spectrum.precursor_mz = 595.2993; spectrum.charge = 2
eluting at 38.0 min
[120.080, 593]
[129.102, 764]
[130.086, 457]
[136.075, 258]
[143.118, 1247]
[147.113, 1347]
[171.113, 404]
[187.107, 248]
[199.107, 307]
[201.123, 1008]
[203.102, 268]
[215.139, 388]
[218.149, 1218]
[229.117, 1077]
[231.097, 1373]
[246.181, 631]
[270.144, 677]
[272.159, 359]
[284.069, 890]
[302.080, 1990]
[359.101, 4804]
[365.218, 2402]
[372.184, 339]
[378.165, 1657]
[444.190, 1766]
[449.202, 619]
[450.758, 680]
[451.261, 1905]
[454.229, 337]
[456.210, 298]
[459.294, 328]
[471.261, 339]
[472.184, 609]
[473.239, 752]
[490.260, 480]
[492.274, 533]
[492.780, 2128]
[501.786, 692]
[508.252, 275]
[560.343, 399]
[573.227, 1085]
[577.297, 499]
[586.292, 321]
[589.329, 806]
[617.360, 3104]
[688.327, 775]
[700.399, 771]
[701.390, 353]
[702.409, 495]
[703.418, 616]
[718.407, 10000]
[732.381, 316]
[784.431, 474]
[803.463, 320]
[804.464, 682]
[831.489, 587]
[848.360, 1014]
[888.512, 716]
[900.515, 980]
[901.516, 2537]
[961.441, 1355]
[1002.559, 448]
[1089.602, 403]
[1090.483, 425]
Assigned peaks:
mz,ion
147.113,y1+
246.181,y2+
459.294,y4+
560.343,y5+
617.360,y6+
718.407,y7+
831.489,y8+
888.512,y9+
302.080,b3+
359.101,b4+
472.184,b5+
573.227,b6+
129.102,y1-H2O+
130.086,y1-NH3+
700.399,y7-H2O+
284.069,b3-H2O+
444.190,a5+
586.292,p-H2O++
143.118,internal-GI-CO
171.113,internal-GI
215.139,internal-IT
272.159,internal-GIT
372.184,internal-GTNV
Candidate: C[Pyro-carbamidomethyl]SAGITGTNVVK, probability 70%

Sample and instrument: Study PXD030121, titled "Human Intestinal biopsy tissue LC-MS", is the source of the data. The biological material was derived from Homo sapiens. Proteomic analysis of colon biopsy tissue from ulcerative colitis patients, comparing responders and non-responders to infliximab, and severe versus mild disease without infliximab history. The aim is to identify candidate drug targets and predictors of non-response to infliximab. Experimental condition: material: colon biopsy tissue; clinical group: severe ulcerative colitis; treatment: none (no infliximab history). The protein sample was treated with trypsin for digestion. The instrument was Orbitrap Exploris 480, and the fragmentation method was HCD.